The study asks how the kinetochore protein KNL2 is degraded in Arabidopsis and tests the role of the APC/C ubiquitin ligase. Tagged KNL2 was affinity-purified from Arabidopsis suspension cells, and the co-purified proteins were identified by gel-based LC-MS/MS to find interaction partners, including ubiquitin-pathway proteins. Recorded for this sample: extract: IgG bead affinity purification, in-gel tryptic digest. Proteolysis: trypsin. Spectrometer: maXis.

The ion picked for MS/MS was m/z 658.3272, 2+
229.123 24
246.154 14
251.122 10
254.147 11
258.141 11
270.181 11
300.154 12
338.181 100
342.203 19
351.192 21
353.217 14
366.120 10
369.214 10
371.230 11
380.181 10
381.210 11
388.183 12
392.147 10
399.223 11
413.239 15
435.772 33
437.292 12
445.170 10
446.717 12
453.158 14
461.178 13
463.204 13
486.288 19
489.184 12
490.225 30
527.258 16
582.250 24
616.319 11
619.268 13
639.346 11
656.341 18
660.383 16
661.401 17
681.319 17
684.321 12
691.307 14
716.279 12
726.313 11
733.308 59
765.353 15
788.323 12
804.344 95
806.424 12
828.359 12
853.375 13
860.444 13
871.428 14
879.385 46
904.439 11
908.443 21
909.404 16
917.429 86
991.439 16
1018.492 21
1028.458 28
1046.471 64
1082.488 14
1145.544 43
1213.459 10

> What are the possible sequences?
AVVELANEEDAR, secure, 99%

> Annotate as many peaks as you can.
y2 = 246.15, y4 = 490.23, y5 = 619.27, y6 = 733.31, y7 = 804.34, y8 = 917.43, y9 = 1046.47, y10 = 1145.54, b3 = 270.18, b4 = 399.22, y6-NH3 = 716.28, y9-H2O = 1028.46, b4-H2O = 381.21, a4 = 371.23, int. VEL = 342.20, int. VELA = 413.24

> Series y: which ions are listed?
y2, y4, y5, y6, y7, y8, y9 and y10.

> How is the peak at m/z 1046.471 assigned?
The m/z 1046.471 peak is y9, meaning the last 9 residues (ELANEEDAR), charge 1+.

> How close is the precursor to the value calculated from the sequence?
Taking 658.3281 as the calculated m/z, the error equals -1.3 ppm.